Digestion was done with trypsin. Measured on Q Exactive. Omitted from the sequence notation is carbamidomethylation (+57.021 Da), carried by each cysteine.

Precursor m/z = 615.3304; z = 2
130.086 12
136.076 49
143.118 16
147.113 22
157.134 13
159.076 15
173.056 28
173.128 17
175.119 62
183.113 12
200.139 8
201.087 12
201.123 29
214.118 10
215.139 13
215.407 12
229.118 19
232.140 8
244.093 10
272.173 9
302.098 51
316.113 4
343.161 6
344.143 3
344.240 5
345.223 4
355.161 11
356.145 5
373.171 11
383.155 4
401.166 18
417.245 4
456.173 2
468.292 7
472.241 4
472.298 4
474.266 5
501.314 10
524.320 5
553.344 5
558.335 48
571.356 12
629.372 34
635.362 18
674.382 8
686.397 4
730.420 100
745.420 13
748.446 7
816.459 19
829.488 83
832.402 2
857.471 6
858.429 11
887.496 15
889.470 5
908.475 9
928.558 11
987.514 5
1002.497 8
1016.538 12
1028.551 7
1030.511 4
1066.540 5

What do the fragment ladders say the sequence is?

The precursor is at m/z 615.3304, its charge is 2+, and its neutral mass is 1228.646 Da.

Series: y; read from: C-terminus; start: water plus a proton (19.018):
y1 175.119: +156.101 = R
y2 232.140: +57.021 = G
y? 501.314: +269.174 = a mass that would fit L/I + R
y? 558.335: +57.021 = G
y? 629.372: +71.037 = A
y? 730.420: +101.048 = T
y? 829.488: +99.068 = V
y? 928.558: +99.070 = V
From: last y ion; to: whole peptide (MH+); difference: 301.10 = a mass that would fit D + W

b series, N-terminal end first, starting from the mass of a proton (1.007):
b2 173.056: +172.049 = a mass that would fit D + G
b3 302.098: +129.042 = E
b4 401.166: +99.068 = V

Reading, N- to C-terminus: {172.049}EVVTAG{269.174}GR (unresolved stretches are given as masses).

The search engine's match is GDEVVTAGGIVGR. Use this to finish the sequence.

The gap of 172.049 is GD, calculated 172.048.
The gap of 269.174 is GIV, calculated 269.174.
Total: 1228.641 Da calculated, 1228.646 Da from the precursor.

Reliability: 99%
Peak annotations: 173.056 is b2; 173.128 is int. VT-CO; 175.119 is y1; 183.113 is int. VT-H2O; 201.123 is int. VT; 229.118 is int. EV; 232.140 is y2; 302.098 is b3; 344.143 is int. DEV; 373.171 is a4; 383.155 is b4-H2O; 401.166 is b4; 501.314 is y5; 558.335 is y6; 629.372 is y7; 730.420 is y8; 829.488 is y9; 928.558 is y10